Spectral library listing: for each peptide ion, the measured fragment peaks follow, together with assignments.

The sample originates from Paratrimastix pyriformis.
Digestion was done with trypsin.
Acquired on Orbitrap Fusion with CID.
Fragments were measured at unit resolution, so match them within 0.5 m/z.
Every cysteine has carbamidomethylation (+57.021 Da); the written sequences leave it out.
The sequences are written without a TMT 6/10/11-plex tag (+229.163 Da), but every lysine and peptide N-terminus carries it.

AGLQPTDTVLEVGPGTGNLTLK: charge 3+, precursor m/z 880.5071
376.3 39 = y1
377.3 8 = y1 M+1
471.3 7 = b3
489.4 37 = y2
498.3 12
507.5 13 = b8++
548.0 76
556.9 83
565.3 68
565.9 64
585.2 23
590.3 51 = y3
591.6 13
594.0 89 = y10++
599.3 48 = b4
600.4 13 = b4 M+1
613.6 69
643.6 28 = y11++
677.8 52 = b11++
678.4 45
679.2 7
680.2 8
703.4 15 = y4
704.4 8 = y4 M+1
727.6 75 = b12++
756.2 100 = b13++
817.8 23
824.3 33
860.0 30
868.9 51
874.6 28 = y6
912.7 21
975.7 17 = y7
976.7 11 = y7 M+1
1013.5 9 = b8
1014.6 7
1017.0 9
1026.1 90
1067.4 7 = b20-H2O++
1076.6 15
1111.7 9 = y9-H2O
1112.6 51 = b9
1113.7 24 = b9 M+1
1124.2 41
1129.7 84 = y9
1130.9 64
1133.4 7
1168.7 13 = y10-H2O
1169.8 9 = y10-H2O M+1
1186.8 68 = y10
1187.8 51 = y10 M+1
1188.8 8
1225.7 17 = b10
1226.8 13 = b10 M+1
1285.8 9 = y11
1286.7 7 = y11 M+1
1354.8 19 = b11
1355.8 17 = b11 M+1
1453.8 51 = b12
1454.9 46 = b12 M+1
1455.9 14
1511.0 41 = b13
1511.9 33 = b13 M+1
1512.9 11
Confidence: 0.99

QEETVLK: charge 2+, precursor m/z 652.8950
230.3 32
248.1 9
330.3 11 = a1
331.2 8
358.3 32 = b1
376.3 59 = y1
459.3 10 = a2
473.2 7
487.2 35 = b2
488.1 7 = b2 M+1
489.3 37 = y2
498.3 33
562.3 7
570.5 12
574.0 14
575.1 6
585.5 24
588.3 44 = a3
589.2 32
614.1 10
616.3 34 = b3
620.3 100
621.1 15
626.1 16
630.7 27
631.5 38
634.3 7
635.2 7
636.2 7
641.2 7
643.8 62 = p-H2O++
644.5 34
647.0 15
681.2 58
682.3 7
689.3 34 = y4
699.1 13
716.2 24
717.2 45 = b4
772.2 7
798.5 7
816.4 36 = b5
817.4 7 = b5 M+1
818.4 41 = y5
830.4 9
855.4 8
861.3 6
877.7 54
878.8 12
899.7 8
900.6 22
901.5 10
928.4 7
929.5 57 = b6
947.5 50 = y6
948.4 8 = y6 M+1
959.1 6
1075.7 30
1129.6 8
1130.4 8
1146.6 40
1147.6 100
1148.7 38
1150.6 17
Confidence: 0.99

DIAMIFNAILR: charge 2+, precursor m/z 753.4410
273.3 16
345.3 100 = b1
377.1 9
387.2 10
394.2 13
401.3 10 = y3
456.9 9
458.2 36 = b2
460.7 25
513.3 18
529.3 26 = b3
535.4 8
545.0 8
553.2 29
560.1 12
577.4 8
586.0 14
592.1 11
623.5 13
632.2 10
633.5 9
660.2 53 = b4
670.8 15
677.5 11
678.1 10
682.8 8
706.0 14
716.0 12
717.1 9
718.1 17
723.8 9
732.4 10
733.3 27 = y6
735.2 22
736.4 45
741.7 52
744.3 22 = p-H2O++
745.0 38
773.2 53 = b5
774.0 13
776.5 11
809.3 13
846.5 30 = y7
848.1 14
874.5 12
885.2 18
920.5 23 = b6
977.4 28 = y8
980.8 9
988.1 10
989.6 10
1028.0 10
1034.7 9 = b7
1048.6 61 = y9
1105.5 56 = b8
1161.8 51 = y10
1218.7 26 = b9
1276.8 24
1331.9 23 = b10
1347.9 8
1348.9 21
1349.9 52
1351.0 18
1351.9 34
Confidence: 0.99